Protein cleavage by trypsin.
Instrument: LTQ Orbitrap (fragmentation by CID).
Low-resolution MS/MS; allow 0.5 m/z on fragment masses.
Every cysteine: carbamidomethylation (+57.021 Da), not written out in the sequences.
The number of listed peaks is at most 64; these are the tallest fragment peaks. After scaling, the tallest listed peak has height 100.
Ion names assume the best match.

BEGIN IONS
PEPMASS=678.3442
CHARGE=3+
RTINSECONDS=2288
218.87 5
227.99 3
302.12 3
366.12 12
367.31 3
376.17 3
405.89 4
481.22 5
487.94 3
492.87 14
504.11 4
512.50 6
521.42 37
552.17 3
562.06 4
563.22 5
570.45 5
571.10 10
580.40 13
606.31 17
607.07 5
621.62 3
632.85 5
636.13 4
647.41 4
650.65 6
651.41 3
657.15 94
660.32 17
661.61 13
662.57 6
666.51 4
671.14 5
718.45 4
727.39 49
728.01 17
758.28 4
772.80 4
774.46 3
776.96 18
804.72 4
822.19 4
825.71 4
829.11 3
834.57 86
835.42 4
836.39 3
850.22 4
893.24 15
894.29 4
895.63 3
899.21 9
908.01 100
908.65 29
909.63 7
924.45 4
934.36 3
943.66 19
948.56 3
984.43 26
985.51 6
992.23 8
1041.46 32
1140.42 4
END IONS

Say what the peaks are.
y17++ (908.01); y16++ (834.57); y14++ (727.39); y10++ (521.42); y10+ (1041.46); y9+ (984.43); y18++ (943.66); y15++ (776.96); y12++ (606.31); b8+ (893.24); y9++ (492.87); b5+ (580.40); b3+ (366.12); y11++ (571.10); y17-H2O++ or y17-NH3++ (899.21); b9+ (992.23); y9+ isotope (985.51); b2+ (218.87); b4+ (481.22); b7+ (822.19); b8+ isotope (894.29); y11+ (1140.42); b15++ (772.80); b3+ isotope (367.31); y3+ (376.17)

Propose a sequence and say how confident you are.
M[+15.9949]AFDVIEAVGPGGHFLTQK [0.99]

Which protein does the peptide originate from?
Methyltransferase (mtgB, A0A5D0WHW4, Acetobacterium wieringae), residues 386 to 404.

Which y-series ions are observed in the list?
y3, y9, y10, y11, y12, y14, y15, y16, y17 and y18.

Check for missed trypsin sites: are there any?
No.